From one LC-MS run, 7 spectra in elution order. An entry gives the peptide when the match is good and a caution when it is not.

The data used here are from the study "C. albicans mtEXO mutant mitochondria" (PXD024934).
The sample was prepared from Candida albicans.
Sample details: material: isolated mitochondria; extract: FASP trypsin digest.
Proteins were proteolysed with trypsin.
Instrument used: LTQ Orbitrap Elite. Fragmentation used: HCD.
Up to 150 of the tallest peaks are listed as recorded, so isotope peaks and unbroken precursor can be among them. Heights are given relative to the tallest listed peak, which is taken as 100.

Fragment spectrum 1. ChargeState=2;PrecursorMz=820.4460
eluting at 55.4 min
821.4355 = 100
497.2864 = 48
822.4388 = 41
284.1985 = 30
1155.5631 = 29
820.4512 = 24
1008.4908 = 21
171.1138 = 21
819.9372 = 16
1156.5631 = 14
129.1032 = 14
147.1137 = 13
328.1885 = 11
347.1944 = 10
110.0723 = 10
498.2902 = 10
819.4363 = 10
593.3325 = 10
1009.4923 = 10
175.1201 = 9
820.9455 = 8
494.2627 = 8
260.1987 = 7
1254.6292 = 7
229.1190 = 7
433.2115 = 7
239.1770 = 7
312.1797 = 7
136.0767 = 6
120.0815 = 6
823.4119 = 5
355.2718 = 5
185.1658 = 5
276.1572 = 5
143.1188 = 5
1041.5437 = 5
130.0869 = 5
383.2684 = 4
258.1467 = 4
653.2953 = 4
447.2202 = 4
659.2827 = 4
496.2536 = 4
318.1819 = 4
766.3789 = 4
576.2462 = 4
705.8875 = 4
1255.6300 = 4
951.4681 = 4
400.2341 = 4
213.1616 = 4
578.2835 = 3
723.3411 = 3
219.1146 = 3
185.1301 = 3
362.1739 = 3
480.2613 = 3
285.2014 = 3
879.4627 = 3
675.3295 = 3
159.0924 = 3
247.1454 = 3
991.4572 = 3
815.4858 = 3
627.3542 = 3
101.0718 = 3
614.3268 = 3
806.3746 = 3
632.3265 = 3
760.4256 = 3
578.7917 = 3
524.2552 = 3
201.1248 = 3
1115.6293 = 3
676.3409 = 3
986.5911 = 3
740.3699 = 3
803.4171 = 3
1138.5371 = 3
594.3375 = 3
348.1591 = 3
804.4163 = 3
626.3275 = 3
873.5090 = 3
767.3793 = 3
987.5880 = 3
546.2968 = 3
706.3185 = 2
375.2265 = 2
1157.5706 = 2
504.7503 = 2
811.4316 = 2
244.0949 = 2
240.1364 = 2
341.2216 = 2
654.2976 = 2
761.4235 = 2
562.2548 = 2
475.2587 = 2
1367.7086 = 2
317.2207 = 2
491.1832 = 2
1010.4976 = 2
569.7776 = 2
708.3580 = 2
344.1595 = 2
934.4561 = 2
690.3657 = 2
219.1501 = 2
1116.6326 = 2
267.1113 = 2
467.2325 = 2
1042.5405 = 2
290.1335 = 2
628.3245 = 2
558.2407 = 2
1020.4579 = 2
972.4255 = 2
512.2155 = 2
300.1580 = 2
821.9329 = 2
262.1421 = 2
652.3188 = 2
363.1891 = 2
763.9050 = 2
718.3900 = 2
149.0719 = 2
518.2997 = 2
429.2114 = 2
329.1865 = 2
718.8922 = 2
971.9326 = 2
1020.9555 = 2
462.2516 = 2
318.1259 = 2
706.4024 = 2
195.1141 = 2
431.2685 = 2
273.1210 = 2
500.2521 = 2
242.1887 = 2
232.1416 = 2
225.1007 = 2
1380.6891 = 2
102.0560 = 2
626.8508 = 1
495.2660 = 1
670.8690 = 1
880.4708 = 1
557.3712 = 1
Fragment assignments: {"147.1137": "y1 +K", "260.1987": "y2 +L", "375.2265": "y3 +D", "632.3265": "y5 +EQ", "760.4256": "y6 +K", "873.5090": "y7 +L", "986.5911": "y8 +L", "1115.6293": "y9 +E", "626.8508": "y10^2+ +H", "705.8875": "y12^2+ +AS", "229.1190": "b2 +LD", "300.1580": "b3 +A", "524.2552": "b5 +SH", "653.2953": "b6 +E", "766.3789": "b7 +L", "879.4627": "b8 +L", "129.1032": "y1-H2O", "130.0869": "y1-NH3", "242.1887": "y2-H2O", "201.1248": "a2", "496.2536": "a5", "811.4316": "p-NH3^2+", "101.0718": "imm(Q)", "102.0560": "imm(E)", "110.0723": "imm(H)", "627.3542": "y10^2+ isotope", "654.2976": "b6 isotope", "761.4235": "y6 isotope", "767.3793": "b7 isotope", "880.4708": "b8 isotope", "987.5880": "y8 isotope", "1116.6326": "y9 isotope"}
Assignment: LDASHELLKEQDLK isolated at M+1 (99%)
Formula: C71H119N19O25
Calculated mass: 1637.8625 Da
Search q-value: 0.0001
Taxon: Candida albicans

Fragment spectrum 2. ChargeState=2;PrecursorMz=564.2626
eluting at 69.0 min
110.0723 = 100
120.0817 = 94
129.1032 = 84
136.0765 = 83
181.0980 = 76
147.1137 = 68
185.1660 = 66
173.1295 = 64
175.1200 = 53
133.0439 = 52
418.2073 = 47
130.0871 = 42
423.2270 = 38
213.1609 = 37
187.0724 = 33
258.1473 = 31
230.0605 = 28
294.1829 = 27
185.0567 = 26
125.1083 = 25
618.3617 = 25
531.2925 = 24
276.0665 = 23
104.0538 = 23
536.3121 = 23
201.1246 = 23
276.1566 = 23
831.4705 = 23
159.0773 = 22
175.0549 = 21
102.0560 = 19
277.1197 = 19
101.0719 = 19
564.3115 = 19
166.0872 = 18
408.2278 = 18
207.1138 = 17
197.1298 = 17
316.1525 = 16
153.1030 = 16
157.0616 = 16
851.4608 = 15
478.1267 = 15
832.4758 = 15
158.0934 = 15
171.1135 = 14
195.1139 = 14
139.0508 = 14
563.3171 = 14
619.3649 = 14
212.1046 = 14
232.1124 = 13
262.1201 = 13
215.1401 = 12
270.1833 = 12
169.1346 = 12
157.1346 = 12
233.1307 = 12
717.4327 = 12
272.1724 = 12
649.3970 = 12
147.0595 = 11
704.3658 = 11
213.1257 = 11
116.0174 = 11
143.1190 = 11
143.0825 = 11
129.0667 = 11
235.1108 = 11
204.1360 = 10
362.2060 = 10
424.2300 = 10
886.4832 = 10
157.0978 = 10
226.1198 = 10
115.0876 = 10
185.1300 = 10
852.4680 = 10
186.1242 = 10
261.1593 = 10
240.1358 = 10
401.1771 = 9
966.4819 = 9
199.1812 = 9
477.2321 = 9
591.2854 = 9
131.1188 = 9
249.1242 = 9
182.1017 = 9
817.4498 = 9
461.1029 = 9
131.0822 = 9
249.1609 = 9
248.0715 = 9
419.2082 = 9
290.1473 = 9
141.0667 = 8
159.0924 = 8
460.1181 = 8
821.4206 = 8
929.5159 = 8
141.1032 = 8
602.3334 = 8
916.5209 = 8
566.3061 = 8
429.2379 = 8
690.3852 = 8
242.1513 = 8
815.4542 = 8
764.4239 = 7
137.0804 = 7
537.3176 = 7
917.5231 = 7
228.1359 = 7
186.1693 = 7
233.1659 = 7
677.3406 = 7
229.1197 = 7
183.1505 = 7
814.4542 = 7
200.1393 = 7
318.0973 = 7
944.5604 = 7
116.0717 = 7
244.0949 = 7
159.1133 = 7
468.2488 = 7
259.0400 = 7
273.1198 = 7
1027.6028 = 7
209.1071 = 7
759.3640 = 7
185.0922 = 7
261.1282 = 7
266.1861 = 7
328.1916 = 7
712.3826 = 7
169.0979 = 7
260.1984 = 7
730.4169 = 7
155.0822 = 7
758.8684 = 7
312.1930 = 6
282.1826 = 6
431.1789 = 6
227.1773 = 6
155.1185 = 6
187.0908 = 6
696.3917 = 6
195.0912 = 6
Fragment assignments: {"147.1137": "y1 +K", "276.1566": "y2 +E", "423.2270": "y3 +F", "536.3121": "y4 +L", "649.3970": "y5 +I", "764.4239": "y6 +D", "851.4608": "y7 +S", "966.4819": "y8 +D", "276.0665": "b2 +C(cam)D", "478.1267": "b4 +SD", "129.1032": "y1-H2O", "130.0871": "y1-NH3", "258.1473": "y2-H2O", "460.1181": "b4-H2O", "133.0439": "a1", "248.0715": "a2", "316.1525": "int. SDI", "318.0973": "int. DSD", "429.2379": "int. SDIL", "431.1789": "int. DSDI", "102.0560": "imm(E)", "120.0817": "imm(F)", "424.2300": "y3 isotope", "537.3176": "y4 isotope", "852.4680": "y7 isotope"}
Assignment: C(cam)DSDILFEK isolated at M+1 (99%)
Formula: C48H75N11O18S
Calculated mass: 1125.5012 Da
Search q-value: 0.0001
Taxon: Candida albicans

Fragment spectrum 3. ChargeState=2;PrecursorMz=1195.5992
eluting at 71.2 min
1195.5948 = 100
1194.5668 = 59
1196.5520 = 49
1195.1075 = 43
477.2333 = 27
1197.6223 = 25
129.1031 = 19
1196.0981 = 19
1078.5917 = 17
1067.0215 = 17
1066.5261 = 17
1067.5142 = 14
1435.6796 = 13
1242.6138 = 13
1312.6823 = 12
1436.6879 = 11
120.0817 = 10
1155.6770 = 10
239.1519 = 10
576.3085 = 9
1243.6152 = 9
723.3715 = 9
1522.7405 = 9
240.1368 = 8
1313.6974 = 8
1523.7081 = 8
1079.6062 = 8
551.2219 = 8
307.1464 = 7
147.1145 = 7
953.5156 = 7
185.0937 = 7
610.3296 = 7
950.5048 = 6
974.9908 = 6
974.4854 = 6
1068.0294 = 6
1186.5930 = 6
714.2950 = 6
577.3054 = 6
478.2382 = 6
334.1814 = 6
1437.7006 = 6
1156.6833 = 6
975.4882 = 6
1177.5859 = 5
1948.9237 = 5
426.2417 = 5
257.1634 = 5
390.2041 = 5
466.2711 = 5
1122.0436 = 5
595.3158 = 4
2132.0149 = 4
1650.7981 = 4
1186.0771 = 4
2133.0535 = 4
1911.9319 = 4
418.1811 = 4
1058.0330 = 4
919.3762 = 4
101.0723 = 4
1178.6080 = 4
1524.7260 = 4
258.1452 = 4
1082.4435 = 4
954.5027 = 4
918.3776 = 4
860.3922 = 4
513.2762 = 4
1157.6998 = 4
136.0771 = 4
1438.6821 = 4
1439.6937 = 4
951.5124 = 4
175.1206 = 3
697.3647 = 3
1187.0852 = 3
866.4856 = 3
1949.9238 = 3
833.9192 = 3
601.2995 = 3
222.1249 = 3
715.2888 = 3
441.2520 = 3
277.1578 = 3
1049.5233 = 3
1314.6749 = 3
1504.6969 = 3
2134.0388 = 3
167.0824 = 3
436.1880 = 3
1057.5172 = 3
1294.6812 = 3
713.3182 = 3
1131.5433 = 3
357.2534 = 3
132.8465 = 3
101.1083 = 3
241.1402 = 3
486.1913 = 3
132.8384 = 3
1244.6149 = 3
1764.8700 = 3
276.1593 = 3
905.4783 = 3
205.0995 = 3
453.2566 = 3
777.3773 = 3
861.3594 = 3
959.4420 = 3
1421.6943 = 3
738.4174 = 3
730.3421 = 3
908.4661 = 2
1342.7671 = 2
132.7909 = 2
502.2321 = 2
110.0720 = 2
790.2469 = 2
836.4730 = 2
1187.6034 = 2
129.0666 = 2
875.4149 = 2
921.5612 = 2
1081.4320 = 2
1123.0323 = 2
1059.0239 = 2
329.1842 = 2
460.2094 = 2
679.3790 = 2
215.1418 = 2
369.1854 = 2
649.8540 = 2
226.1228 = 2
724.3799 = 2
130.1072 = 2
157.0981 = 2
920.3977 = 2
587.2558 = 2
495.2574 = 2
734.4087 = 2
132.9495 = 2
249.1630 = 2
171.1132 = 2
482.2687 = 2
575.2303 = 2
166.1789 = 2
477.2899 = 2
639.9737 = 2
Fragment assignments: {"147.1145": "y1 +K", "276.1593": "y2 +E", "390.2041": "y3 +N", "477.2333": "y4 +S", "576.3085": "y5 +V", "723.3715": "y6 +F", "836.4730": "y7 +L", "950.5048": "y8 +N", "1435.6796": "y13", "1522.7405": "y14 +S", "1650.7981": "y15 +Q", "974.4854": "y18^2+ +PSL", "2132.0149": "y20 +PS", "1066.5261": "y20^2+", "257.1634": "b2 +KQ", "441.2520": "b4 +PS", "738.4174": "b7 +PSL", "866.4856": "b8 +Q", "953.5156": "b9 +S", "1438.6821": "b14", "1911.9319": "b18", "129.1031": "y1-H2O", "258.1452": "y2-H2O", "460.2094": "y4-NH3", "1504.6969": "y14-H2O", "1057.5172": "y20-H2O^2+", "1122.0436": "y21-NH3^2+", "239.1519": "b2-H2O", "240.1368": "b2-NH3", "1177.5859": "b12-NH3", "1421.6943": "b14-NH3", "101.1083": "a1", "1186.0771": "p-NH3^2+", "329.1842": "int. SLQ", "334.1814": "int. FVS", "426.2417": "int. PSLQ", "482.2687": "int. PSPSL", "486.1913": "int. PSGED", "513.2762": "int. PSLQS", "610.3296": "int. PSPSLQ", "101.0723": "imm(Q)", "120.0817": "imm(F)", "130.1072": "y1-H2O isotope", "241.1402": "b2-NH3 isotope", "478.2382": "y4 isotope", "724.3799": "y6 isotope", "951.5124": "y8 isotope", "974.9908": "y18^2+ isotope", "975.4882": "y18^2+ 2nd isotope", "1067.0215": "y20^2+ isotope", "1067.5142": "y20^2+ 2nd isotope", "1436.6879": "y13 isotope", "1437.7006": "y13 2nd isotope", "1439.6937": "b14 isotope"}
Assignment: KQPSPSLQSPSGEDNLFVSNEK isolated at M+2 (99%)
Formula: C102H162N28O38
Calculated mass: 2387.1605 Da
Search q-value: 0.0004
Taxon: Candida albicans

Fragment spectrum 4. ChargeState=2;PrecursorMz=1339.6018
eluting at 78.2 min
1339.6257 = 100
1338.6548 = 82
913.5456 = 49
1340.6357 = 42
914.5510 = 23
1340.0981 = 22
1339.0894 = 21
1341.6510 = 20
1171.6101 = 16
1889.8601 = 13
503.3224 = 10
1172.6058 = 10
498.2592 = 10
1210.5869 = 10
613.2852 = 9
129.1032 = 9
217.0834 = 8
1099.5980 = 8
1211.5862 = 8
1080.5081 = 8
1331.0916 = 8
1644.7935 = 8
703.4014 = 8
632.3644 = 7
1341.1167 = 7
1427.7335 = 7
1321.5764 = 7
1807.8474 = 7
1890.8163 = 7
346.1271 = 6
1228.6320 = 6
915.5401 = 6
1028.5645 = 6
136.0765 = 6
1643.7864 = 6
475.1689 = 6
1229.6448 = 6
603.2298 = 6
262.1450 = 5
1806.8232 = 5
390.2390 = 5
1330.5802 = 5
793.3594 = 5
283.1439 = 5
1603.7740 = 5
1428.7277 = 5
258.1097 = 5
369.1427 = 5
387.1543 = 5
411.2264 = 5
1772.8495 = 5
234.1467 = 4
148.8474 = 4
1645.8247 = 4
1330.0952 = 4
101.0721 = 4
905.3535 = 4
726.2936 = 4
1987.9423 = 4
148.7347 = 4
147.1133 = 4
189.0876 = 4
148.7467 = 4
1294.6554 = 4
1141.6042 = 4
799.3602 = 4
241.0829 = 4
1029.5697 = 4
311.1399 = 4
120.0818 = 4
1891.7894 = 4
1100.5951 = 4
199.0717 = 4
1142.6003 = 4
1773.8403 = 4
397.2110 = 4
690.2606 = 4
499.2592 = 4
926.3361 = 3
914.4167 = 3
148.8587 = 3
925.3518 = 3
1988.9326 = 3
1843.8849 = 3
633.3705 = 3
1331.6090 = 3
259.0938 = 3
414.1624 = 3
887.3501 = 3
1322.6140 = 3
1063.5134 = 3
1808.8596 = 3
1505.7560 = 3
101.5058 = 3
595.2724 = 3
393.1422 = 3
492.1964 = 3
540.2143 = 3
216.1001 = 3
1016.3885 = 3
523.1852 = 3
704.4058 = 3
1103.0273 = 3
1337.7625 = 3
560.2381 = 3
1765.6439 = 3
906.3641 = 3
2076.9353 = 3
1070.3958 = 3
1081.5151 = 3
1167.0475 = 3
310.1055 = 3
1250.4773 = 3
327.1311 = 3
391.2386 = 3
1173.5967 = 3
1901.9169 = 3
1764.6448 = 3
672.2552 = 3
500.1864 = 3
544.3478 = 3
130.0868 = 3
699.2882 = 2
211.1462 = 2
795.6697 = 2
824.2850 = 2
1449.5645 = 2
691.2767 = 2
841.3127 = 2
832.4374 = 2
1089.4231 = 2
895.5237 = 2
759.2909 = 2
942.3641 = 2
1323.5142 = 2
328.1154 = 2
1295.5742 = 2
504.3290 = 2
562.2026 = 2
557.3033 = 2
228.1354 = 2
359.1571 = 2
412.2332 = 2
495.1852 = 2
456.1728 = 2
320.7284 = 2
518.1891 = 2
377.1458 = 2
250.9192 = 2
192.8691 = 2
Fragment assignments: {"147.1133": "y1 +K", "262.1450": "y2 +D", "390.2390": "y3 +K", "503.3224": "y4 +L", "632.3644": "y5 +E", "703.4014": "y6 +A", "913.5456": "y8 +PL", "1028.5645": "y9 +D", "1099.5980": "y10 +A", "1228.6320": "y11 +E", "1427.7335": "y13 +AQ", "1643.7864": "y15 +SE", "1772.8495": "y16 +E", "1843.8849": "y17 +A", "1987.9423": "y19 +SG", "1295.5742": "y24^2+", "217.0834": "b2 +SE", "346.1271": "b3 +E", "475.1689": "b4 +E", "603.2298": "b5 +Q", "690.2606": "b6 +S", "905.3535": "b9 +SGA", "1250.4773": "b12 +ESE", "1449.5645": "b14 +AQ", "1764.6448": "b17 +EAD", "129.1032": "y1-H2O", "130.0868": "y1-NH3", "895.5237": "y8-H2O", "199.0717": "b2-H2O", "328.1154": "b3-H2O", "672.2552": "b6-H2O", "759.2909": "b7-H2O", "887.3501": "b9-H2O", "1016.3885": "b10-H2O", "189.0876": "a2", "1330.0952": "p-H2O^2+", "1330.5802": "p-NH3^2+", "211.1462": "int. PL", "216.1001": "int. QS", "241.0829": "int. EE-H2O", "258.1097": "int. EQ", "259.0938": "int. EE", "369.1427": "int. EEQ-H2O", "387.1543": "int. EEQ", "397.2110": "int. ADPL", "411.2264": "int. PLAE", "101.0721": "imm(Q)", "391.2386": "y3 isotope", "412.2332": "int. PLAE isotope", "504.3290": "y4 isotope", "633.3705": "y5 isotope", "704.4058": "y6 isotope", "906.3641": "b9 isotope", "914.5510": "y8 isotope", "1029.5697": "y9 isotope", "1100.5951": "y10 isotope", "1229.6448": "y11 isotope", "1331.0916": "p-NH3^2+ isotope", "1428.7277": "y13 isotope", "1644.7935": "y15 isotope", "1765.6439": "b17 isotope", "1773.8403": "y16 isotope", "1988.9326": "y19 isotope"}
Assignment: SEEEQSSGAESEAQEADPLAELKDK isolated at M+1 (70%); else SEEEQSSGAESEAQ(deam)EADPLAELKDK (20%)
The extra dalton could be deamidation or an isotope peak.
Taxon: Candida albicans

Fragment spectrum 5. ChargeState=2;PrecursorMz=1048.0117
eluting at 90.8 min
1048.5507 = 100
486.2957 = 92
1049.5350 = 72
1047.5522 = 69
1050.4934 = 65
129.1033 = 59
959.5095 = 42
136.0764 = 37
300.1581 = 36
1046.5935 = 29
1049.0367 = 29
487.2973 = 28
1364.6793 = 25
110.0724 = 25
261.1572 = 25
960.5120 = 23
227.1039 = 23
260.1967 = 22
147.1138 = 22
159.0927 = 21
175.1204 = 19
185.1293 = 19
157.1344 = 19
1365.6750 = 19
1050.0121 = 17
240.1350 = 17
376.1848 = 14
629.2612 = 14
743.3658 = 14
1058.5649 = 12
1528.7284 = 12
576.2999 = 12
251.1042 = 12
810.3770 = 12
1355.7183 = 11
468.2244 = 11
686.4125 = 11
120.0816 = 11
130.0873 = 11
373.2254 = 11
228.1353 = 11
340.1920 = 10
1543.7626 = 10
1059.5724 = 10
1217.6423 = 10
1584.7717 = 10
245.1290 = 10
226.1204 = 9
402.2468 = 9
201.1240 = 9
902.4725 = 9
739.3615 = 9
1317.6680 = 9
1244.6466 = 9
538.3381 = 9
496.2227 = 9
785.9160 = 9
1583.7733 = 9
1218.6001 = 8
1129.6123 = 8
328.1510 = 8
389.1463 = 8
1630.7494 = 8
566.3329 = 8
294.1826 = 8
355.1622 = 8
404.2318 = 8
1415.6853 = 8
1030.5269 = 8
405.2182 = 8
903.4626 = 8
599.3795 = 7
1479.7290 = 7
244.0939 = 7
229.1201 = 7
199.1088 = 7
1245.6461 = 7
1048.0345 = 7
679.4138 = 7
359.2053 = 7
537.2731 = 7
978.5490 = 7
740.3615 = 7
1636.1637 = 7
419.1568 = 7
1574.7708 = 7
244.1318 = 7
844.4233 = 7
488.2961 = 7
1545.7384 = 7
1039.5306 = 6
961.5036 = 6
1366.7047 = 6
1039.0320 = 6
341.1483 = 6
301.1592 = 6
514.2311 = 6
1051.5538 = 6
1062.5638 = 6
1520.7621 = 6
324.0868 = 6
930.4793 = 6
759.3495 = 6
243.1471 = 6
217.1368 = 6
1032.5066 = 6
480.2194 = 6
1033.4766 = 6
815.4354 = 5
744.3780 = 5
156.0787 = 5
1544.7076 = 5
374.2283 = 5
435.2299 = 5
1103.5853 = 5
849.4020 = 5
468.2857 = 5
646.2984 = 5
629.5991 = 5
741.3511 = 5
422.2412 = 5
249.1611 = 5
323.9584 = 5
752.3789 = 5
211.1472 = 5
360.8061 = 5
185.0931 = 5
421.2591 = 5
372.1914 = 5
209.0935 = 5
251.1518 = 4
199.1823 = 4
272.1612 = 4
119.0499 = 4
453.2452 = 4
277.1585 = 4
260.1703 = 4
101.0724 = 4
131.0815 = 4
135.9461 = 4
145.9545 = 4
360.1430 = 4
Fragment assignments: {"147.1138": "y1 +K", "260.1967": "y2 +L", "486.2957": "y4 +PE", "599.3795": "y5 +L", "686.4125": "y6 +S", "902.4725": "y8 +SE", "959.5095": "y9 +G", "1058.5649": "y10 +V", "1129.6123": "y11 +A", "1244.6466": "y12 +D", "1543.7626": "y15 +GNQ", "185.1293": "b2 +AL", "300.1581": "b3 +D", "129.1033": "y1-H2O", "130.0873": "y1-NH3", "468.2857": "y4-H2O", "157.1344": "a2", "272.1612": "a3", "226.1204": "int. VGS-H2O", "228.1353": "int. AVG", "244.1318": "int. VGS", "101.0724": "imm(Q)", "136.0764": "imm(Y)", "301.1592": "b3 isotope", "487.2973": "y4 isotope", "488.2961": "y4 2nd isotope", "960.5120": "y9 isotope", "1059.5724": "y10 isotope", "1245.6461": "y12 isotope"}
Assignment: ALDYSGNQDAVGSESLPELK isolated at M+2 (98%)
Formula: C89H141N23O35
Calculated mass: 2091.9960 Da
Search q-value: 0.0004
Taxon: Candida albicans

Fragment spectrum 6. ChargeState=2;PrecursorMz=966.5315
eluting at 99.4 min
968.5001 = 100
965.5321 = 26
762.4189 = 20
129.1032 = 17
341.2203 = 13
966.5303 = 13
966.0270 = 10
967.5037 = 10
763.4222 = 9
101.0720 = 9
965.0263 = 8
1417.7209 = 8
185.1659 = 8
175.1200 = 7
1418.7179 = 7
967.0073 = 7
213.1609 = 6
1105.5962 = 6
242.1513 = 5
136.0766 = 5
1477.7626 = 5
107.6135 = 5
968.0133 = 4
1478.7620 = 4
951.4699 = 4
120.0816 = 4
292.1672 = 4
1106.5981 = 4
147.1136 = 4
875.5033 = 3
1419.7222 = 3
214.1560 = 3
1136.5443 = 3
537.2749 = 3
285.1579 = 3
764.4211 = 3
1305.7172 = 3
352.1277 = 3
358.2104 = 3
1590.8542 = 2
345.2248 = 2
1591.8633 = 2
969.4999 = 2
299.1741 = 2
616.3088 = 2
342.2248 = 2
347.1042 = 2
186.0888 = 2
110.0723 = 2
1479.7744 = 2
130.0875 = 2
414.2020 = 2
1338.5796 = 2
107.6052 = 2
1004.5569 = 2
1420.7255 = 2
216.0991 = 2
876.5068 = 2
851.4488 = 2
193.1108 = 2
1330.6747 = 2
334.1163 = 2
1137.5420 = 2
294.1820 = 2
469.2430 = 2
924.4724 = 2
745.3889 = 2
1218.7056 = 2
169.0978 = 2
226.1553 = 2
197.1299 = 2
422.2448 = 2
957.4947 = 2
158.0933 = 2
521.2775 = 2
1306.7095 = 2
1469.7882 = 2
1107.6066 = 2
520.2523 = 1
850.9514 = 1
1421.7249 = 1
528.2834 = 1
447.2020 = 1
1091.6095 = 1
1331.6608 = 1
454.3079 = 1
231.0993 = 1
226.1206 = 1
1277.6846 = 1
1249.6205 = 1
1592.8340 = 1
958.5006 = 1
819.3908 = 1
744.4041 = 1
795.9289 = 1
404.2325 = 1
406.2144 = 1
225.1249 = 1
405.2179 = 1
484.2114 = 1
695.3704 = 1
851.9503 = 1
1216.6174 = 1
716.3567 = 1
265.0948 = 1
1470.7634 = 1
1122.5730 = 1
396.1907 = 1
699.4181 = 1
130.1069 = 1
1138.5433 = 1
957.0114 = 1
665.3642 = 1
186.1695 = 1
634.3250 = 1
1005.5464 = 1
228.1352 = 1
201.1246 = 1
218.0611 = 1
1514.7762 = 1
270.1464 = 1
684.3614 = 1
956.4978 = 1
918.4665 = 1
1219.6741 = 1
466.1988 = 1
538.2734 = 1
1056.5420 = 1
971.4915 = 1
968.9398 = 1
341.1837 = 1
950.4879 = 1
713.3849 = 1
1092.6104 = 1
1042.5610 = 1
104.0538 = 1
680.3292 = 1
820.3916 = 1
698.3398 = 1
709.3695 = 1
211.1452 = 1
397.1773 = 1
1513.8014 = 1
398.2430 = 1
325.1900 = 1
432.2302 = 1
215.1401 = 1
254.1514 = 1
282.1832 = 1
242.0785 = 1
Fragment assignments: {"147.1136": "y1 +K", "294.1820": "y2 +F", "422.2448": "y3 +Q", "537.2749": "y4 +D", "665.3642": "y5 +K", "762.4189": "y6 +P", "875.5033": "y7 +I", "1004.5569": "y8 +E", "1105.5962": "y9 +T", "1305.7172": "y11 +SI", "1477.7626": "y13 +GD", "1590.8542": "y14 +L", "795.9289": "y14^2+", "213.1609": "b2 +VI", "341.2203": "b3 +Q", "454.3079": "b4 +L", "713.3849": "b7 +GDS", "129.1032": "y1-H2O", "130.0875": "y1-NH3", "404.2325": "y3-H2O", "405.2179": "y3-NH3", "744.4041": "y6-H2O", "745.3889": "y6-NH3", "850.9514": "y15-H2O^2+", "851.4488": "y15-NH3^2+", "695.3704": "b7-H2O", "185.1659": "a2", "299.1741": "int. QLG", "341.1837": "int. PKD", "414.2020": "int. QLGD", "469.2430": "int. PKDQ", "616.3088": "int. PKDQF", "101.0720": "imm(Q)", "120.0816": "imm(F)", "130.1069": "y1-H2O isotope", "186.1695": "a2 isotope", "342.2248": "b3 isotope", "538.2734": "y4 isotope", "763.4222": "y6 isotope", "764.4211": "y6 2nd isotope", "851.9503": "y15-NH3^2+ isotope", "876.5068": "y7 isotope", "1106.5981": "y9 isotope", "1107.6066": "y9 2nd isotope", "1306.7095": "y11 isotope", "1478.7620": "y13 isotope", "1479.7744": "y13 2nd isotope", "1591.8633": "y14 isotope"}
Assignment: VIQLGDSITEIPKDQFK isolated at M+1 (99%)
Formula: C87H143N21O28
Calculated mass: 1930.0411 Da
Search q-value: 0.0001
Taxon: Candida albicans

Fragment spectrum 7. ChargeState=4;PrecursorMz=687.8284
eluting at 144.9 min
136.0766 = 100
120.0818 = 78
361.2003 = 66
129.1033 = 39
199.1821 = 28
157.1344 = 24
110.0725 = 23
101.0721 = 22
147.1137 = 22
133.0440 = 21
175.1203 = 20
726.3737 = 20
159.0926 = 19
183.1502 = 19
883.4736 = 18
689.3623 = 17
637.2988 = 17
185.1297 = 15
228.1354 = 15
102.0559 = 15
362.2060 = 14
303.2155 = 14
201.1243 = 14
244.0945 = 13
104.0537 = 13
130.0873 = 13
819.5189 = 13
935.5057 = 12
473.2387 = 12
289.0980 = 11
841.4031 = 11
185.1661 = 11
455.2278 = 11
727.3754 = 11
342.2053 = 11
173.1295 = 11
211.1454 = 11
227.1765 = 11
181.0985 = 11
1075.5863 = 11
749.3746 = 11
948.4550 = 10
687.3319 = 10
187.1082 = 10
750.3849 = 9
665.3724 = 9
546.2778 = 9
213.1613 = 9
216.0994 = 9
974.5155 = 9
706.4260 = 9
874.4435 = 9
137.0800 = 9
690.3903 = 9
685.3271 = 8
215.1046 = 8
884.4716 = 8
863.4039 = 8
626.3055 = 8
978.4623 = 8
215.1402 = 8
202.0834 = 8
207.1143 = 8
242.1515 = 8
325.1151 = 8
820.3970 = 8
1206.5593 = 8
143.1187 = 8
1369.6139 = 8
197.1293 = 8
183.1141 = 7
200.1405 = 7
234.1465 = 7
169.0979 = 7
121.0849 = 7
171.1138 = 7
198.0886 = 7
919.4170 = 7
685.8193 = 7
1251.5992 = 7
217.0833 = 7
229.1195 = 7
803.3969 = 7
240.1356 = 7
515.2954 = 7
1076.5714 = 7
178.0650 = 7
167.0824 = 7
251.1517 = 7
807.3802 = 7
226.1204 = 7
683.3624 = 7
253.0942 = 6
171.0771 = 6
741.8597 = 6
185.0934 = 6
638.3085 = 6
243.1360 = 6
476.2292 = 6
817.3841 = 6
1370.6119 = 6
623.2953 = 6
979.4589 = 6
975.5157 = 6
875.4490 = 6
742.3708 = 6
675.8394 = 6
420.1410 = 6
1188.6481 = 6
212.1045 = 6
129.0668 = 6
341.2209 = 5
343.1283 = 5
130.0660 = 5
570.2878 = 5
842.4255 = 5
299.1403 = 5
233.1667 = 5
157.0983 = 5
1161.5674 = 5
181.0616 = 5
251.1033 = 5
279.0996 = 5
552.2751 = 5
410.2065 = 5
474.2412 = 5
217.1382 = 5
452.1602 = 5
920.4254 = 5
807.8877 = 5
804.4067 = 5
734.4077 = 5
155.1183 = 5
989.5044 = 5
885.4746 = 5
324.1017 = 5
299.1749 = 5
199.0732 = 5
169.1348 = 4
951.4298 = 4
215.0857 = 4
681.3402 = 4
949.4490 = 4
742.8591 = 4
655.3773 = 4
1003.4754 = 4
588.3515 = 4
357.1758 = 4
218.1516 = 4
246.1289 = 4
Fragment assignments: {"175.1203": "y1 +R", "361.2003": "y2 +W", "476.2292": "y3 +D", "726.3737": "y5 +HI", "841.4031": "y6 +D", "978.4623": "y7 +H", "546.2778": "y8^2+ +L", "1206.5593": "y9 +D", "685.3271": "y10^2+ +Y", "741.8597": "y11^2+ +I", "807.3802": "y12^2+ +M", "951.4298": "y14^2+ +C(cam)Q", "216.0994": "b2 +QS", "473.2387": "b5 +GSL", "570.2878": "b6 +P", "198.0886": "b2-H2O", "199.0732": "b2-NH3", "343.1283": "b4-NH3", "455.2278": "b5-H2O", "552.2751": "b6-H2O", "665.3724": "b7-H2O", "101.0721": "a1", "420.1410": "int. C(cam)QM", "452.1602": "int. YC(cam)Q", "104.0537": "imm(M)", "110.0725": "imm(H)", "133.0440": "imm(C(cam))", "136.0766": "imm(Y)", "159.0926": "imm(W)", "137.0800": "imm(Y) isotope", "362.2060": "y2 isotope", "474.2412": "b5 isotope", "727.3754": "y5 isotope", "807.8877": "y12^2+ isotope", "979.4589": "y7 isotope"}
Assignment: QSGSLPIYC(cam)QMIYDLHDHIDWR isolated at M+1 (99%)
Formula: C122H179N33O36S2
Calculated mass: 2746.2632 Da
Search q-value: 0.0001
Taxon: Candida albicans